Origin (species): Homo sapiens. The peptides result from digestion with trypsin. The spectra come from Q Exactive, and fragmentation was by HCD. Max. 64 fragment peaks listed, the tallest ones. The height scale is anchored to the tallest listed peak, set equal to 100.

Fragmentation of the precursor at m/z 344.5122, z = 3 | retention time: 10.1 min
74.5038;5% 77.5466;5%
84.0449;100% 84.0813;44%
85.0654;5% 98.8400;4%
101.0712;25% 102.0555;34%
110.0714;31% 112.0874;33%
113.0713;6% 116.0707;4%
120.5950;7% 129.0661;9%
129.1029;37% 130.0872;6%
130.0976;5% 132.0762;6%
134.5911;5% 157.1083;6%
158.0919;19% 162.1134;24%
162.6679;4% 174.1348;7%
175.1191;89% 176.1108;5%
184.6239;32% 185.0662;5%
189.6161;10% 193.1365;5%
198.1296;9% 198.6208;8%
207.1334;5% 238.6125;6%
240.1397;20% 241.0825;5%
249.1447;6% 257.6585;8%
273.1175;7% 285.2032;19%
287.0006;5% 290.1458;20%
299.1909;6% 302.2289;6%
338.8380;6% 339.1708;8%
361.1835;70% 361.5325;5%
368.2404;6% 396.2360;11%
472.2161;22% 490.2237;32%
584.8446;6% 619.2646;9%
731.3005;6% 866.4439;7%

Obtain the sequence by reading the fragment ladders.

The uncharged mass of the precursor at m/z 344.5122 (3+) is 1030.515 Da.

y series | from C-terminus | start H2O + H+ (19.018):
y1 175.1191: +156.1013 = R
y2 290.1458: +115.0267 = D
y3 361.1835: +71.0377 = A
y4 490.2237: +129.0402 = E
y5 619.2646: +129.0409 = E
How far from the last y ion to MH+? 412.26 = unidentified residues

From these steps alone: <412.26>EEADR.

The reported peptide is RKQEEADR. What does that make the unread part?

RKQ weighs 412.255, for the gap of 412.26.
Calculated mass 1030.516 Da; observed 1030.515 Da.

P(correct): 0.99
Marked peaks: 84.04 [E-H2O immonium] | 84.08 [K-NH3 immonium] | 101.07 [Q immonium] | 102.06 [E immonium] | 112.09 [R-NH3 immonium] | 134.59 [b2-NH3++] | 157.11 [y1-H2O+] | 158.09 [y1-NH3+] | 175.12 [y1+] | 198.13 [b3-H2O++] | 198.62 [b3-NH3++] | 207.13 [b3++] | 273.12 [y2-NH3+] | 285.20 [b2+] | 290.15 [y2+] | 338.84 [prec-NH3+++] | 339.17 [prec-NH3+++ iso1] | 361.18 [y3+] | 396.24 [b3-NH3+] | 472.22 [y4-H2O+] | 490.22 [y4+] | 619.26 [y5+]